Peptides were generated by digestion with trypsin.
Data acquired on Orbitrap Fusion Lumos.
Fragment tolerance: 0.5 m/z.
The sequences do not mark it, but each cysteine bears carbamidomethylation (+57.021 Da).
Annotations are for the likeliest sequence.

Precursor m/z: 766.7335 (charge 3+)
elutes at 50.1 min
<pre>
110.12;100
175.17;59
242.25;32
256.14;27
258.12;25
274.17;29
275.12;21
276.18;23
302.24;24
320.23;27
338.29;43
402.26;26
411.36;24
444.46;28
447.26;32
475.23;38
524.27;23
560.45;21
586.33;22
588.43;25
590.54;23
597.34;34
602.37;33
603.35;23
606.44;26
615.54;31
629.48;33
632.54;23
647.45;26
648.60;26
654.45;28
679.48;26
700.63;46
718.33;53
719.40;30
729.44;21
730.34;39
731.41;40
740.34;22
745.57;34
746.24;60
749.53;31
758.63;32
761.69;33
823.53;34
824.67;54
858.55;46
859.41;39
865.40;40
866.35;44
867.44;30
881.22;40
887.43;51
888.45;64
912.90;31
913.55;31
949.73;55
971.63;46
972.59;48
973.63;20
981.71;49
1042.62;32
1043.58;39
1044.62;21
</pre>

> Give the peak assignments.
175.17 → y1+
274.17 → y2+
402.26 → y4+
602.37 → y6+
730.34 → y7+
858.55 → y8+
971.63 → y9+
1042.62 → y10+
590.54 → y11++
912.90 → y16++
729.44 → y19+++
338.29 → b3+
475.23 → b4+
588.43 → b5+
256.14 → y2-H2O+
320.23 → b3-H2O+
560.45 → b9++ or a5+
654.45 → y12++ or y17+++
110.12 → immonium H

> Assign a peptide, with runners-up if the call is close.
LSHHLQQM[+15.9949]QHALQQTVGAVR (confidence 0.99)

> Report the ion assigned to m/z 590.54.
The identity of the m/z 590.54 peak is y11++: the last 11 residues (HALQQTVGAVR), charge 2+.